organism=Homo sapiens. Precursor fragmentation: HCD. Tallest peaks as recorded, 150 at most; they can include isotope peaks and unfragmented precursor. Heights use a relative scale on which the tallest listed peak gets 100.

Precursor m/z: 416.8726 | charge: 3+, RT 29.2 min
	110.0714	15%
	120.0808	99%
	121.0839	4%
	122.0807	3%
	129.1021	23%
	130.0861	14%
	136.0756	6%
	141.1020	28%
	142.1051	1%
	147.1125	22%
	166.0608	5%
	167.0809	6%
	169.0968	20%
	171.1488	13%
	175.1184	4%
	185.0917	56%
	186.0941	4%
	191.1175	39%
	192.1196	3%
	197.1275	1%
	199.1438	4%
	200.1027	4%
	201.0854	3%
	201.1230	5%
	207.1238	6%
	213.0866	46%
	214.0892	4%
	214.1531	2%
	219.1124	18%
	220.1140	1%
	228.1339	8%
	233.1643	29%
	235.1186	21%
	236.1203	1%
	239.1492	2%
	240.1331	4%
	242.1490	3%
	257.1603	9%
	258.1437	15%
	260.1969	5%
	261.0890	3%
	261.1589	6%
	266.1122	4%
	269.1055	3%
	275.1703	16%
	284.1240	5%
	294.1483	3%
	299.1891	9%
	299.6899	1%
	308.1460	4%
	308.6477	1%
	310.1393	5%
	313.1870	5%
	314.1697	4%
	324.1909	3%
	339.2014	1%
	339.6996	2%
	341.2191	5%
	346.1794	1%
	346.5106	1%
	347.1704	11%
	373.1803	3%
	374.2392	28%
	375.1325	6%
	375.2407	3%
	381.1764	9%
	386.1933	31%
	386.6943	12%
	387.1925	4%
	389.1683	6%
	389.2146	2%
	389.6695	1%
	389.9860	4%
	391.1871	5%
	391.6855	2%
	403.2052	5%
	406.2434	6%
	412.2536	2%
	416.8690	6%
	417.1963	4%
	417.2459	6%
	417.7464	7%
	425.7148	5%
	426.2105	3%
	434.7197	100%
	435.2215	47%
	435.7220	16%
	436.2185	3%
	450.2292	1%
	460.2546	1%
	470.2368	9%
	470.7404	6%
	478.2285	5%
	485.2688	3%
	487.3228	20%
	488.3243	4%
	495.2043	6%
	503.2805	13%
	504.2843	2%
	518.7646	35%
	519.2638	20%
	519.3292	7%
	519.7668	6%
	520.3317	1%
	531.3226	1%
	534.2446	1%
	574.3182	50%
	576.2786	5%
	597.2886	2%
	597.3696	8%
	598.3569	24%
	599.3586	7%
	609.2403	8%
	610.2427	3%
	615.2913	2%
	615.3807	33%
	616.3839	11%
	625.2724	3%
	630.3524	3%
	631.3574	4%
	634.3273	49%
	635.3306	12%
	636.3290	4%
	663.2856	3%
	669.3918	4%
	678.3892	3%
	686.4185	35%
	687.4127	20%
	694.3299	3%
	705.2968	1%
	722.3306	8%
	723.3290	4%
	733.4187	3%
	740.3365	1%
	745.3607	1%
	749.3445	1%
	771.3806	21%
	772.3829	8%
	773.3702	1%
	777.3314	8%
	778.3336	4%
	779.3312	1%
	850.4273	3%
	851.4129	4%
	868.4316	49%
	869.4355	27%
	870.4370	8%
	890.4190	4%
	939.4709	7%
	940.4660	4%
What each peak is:
147.1125: y1 +K
260.1969: y2 +L
374.2392: y3 +N
503.2805: y4 +E
634.3273: y5 +M
771.3806: y6 +H
386.1933: y6(2+)
868.4316: y7 +P
434.7197: y7(2+)
939.4709: y8 +A
470.2368: y8(2+)
518.7646: y9(2+) +P
346.1794: y9(3+)
576.2786: y10(2+) +D
213.0866: b2 +PD
310.1393: b3 +P
381.1764: b4 +A
478.2285: b5 +P
615.2913: b6 +H
308.1460: b6(2+)
129.1021: y1-H2O
130.0861: y1-NH3
485.2688: y4-H2O
850.4273: y7-H2O
851.4129: y7-NH3
425.7148: y7-H2O(2+)
426.2105: y7-NH3(2+)
185.0917: a2
416.8690: precursor(3+)
141.1020: PA-CO internal
169.0968: PA internal
207.1238: PH-CO internal
228.1339: NL internal
235.1186: PH internal
261.0890: ME internal
269.1055: HM internal
284.1240: DPA internal
375.1325: MEN internal
403.2052: PAPH internal
495.2043: PHME internal
534.2446: PAPHM internal
609.2403: PHMEN internal
722.3306: PHMENL internal
110.0714: immonium H
142.1051: PA-CO internal M+1
186.0941: a2 M+1
214.0892: b2 M+1
236.1203: PH internal M+1
308.6477: b6(2+) M+1
346.5106: y9(3+) M+1
375.2407: y3 M+1
386.6943: y6(2+) M+1
387.1925: y6(2+) M+2
435.2215: y7(2+) M+1
435.7220: y7(2+) M+2
470.7404: y8(2+) M+1
504.2843: y4 M+1
519.2638: y9(2+) M+1
519.7668: y9(2+) M+2
610.2427: PHMEN internal M+1
635.3306: y5 M+1
636.3290: y5 M+2
723.3290: PHMENL internal M+1
772.3829: y6 M+1
869.4355: y7 M+1
870.4370: y7 M+2
940.4660: y8 M+1
Potential peptides: {"PDPAPHMENLK": "99%"}
Modifications: none | Theoretical neutral mass: 1247.5969 Da | Error: -0.7 ppm | Share of listed intensity explained: 57% | Bonds covered: 10 of 10 | From protein: Kinetochore-associated protein NSL1 homolog (NSL1, Q96IY1) | Organism: Homo sapiens | Order not shown by the fragments: none